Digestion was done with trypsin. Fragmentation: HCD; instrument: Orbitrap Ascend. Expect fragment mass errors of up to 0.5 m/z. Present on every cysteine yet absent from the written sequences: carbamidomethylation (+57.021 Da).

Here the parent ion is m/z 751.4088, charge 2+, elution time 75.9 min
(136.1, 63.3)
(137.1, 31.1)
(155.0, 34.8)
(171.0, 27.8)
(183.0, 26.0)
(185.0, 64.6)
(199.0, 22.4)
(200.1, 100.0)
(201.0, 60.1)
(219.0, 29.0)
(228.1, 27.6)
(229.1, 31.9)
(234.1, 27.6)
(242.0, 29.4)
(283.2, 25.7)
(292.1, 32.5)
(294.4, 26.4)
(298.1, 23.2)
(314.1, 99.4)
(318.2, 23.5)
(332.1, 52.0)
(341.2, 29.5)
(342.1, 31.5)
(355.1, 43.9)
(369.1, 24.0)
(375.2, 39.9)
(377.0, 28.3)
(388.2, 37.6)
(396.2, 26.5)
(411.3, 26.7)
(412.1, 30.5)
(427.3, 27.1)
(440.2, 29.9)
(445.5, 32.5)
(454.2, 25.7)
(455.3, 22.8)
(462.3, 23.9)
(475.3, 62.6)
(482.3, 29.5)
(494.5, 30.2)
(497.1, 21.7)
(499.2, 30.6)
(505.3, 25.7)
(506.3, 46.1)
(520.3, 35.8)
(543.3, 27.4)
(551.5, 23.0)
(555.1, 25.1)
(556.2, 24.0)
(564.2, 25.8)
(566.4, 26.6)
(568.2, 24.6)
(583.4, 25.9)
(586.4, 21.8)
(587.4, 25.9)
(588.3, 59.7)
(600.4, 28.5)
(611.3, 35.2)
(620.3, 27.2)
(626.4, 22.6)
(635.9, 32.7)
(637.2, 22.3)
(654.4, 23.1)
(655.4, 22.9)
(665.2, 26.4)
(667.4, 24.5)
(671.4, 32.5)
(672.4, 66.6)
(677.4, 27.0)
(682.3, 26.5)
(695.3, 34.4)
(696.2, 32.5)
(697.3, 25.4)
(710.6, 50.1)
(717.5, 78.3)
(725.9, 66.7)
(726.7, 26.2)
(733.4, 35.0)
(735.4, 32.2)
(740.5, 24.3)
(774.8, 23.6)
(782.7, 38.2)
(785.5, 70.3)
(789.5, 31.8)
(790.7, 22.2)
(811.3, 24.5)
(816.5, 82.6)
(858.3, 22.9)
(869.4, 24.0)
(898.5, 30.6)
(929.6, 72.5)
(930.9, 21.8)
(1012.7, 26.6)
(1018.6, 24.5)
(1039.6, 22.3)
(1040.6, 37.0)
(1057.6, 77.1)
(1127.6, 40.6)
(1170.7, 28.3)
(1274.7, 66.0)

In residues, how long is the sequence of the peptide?
12 residues in total.

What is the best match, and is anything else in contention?
1) NLFDNLIEFLQK[Label:13C(6)15N(2)]	99%

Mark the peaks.
155.0 y1, 200.1 a2, 228.1 b2, 283.2 y2, 375.2 b3, 396.2 y3, 462.3 a4, 543.3 y4, 586.4 b5-H2O, 672.4 y5, 717.5 b6, 785.5 y6, 898.5 y7, 1012.7 y8, 1127.6 y9, 1274.7 y10